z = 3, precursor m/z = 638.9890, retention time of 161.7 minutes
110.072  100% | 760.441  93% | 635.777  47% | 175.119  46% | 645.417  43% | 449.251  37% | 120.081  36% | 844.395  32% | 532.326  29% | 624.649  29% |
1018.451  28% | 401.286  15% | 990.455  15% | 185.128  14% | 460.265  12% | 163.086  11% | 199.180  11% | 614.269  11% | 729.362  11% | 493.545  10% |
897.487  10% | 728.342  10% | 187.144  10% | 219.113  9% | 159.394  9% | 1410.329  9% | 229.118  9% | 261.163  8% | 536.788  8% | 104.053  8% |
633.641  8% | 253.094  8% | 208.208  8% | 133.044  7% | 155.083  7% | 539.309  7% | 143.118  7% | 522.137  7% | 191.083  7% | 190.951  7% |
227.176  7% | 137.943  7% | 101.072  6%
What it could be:
1. [Carbamyl]-FLRPGDDSSHDLMLLR, 99%
Mods: carbamylation on the N-terminus; Mass error: +1.8 ppm; Intensity explained: 79%; Cleavages seen: 10 of 15; Order not fixed by the main ion series: L2-R3, P4-D6
Fragment annotation:
- imm(M), 104.053
- imm(H), 110.072
- imm(F), 120.081
- internal PG, 155.083
- a1+, 163.086
- y1+, 175.119
- b1+, 191.083
- internal LL-CO, 199.180
- internal LL, 227.176
- internal DL, 229.118
- internal HD, 253.094
- y3+, 401.286
- y7++, 449.251
- b3+, 460.265
- y4+, 532.326
- b4-H2O+, 539.309
- b11++, 635.777
- y5+, 645.417
- y13++, 728.342
- b6+, 729.362
- y6+, 760.441
- b7+, 844.395
- y7+, 897.487
- a9+, 990.455
- b9+, 1018.451

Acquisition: Derived from Homo sapiens. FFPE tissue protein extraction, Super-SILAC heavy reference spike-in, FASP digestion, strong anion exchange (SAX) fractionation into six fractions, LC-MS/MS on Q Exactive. The proteins had been digested by trypsin. Fragmentation used: HCD.